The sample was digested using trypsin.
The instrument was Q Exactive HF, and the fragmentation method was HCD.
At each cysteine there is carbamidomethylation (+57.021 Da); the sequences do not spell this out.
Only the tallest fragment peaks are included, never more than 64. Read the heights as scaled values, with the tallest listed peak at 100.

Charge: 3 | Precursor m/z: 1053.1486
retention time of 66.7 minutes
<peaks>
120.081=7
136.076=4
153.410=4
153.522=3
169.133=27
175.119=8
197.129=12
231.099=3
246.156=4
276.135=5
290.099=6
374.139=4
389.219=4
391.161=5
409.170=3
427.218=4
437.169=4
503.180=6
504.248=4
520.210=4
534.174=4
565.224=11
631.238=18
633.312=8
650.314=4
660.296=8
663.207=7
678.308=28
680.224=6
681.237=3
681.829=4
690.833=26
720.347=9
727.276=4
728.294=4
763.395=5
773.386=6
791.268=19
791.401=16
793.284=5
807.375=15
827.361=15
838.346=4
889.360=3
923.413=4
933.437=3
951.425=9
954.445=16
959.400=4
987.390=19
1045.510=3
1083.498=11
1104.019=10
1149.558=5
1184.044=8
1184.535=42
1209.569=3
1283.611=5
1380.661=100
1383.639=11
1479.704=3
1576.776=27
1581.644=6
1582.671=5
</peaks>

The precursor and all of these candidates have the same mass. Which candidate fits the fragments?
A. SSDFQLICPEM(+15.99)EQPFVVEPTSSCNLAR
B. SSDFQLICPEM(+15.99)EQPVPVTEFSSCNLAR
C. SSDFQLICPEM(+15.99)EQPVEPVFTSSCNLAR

Choice B, SSDFQLICPEM(+15.99)EQPVPVTEFSSCNLAR. Matching b and y ions: 16 for A, 22 for B and 18 for C.

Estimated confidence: 0.99
Annotation: Imm-F (120.081), internal-PV-CO (169.133), y_1 (175.119), internal-PV (197.129), internal-TE (231.099), y_2 (246.156), internal-FQ (276.135), b_3 (290.099), internal-PEM(+15.99) (374.139), internal-FQL (389.219), internal-DFQ (391.161), a_4 (409.170), internal-PVTE (427.218), b_4 (437.169), internal-PEM(+15.99)E (503.180), internal-DFQL (504.248), b_5 (565.224), internal-PEM(+15.99)EQ (631.238), y_5 (633.312), a_6 (650.314), b_6-H2O (660.296), b_6 (678.308), y_12-H2O²⁺ (681.829), y_12²⁺ (690.833), y_6 (720.347), internal-PEM(+15.99)EQP (728.294), a_7 (763.395), b_7-H2O (773.386), b_7 (791.401), y_7 (807.375), b_8 (951.425), y_8 (954.445), y_9 (1083.498), y_19²⁺ (1104.019), y_20²⁺ (1184.044), y_10 (1184.535), y_11 (1283.611), y_12 (1380.661), y_13 (1479.704), y_14 (1576.776), b_13 (1581.644)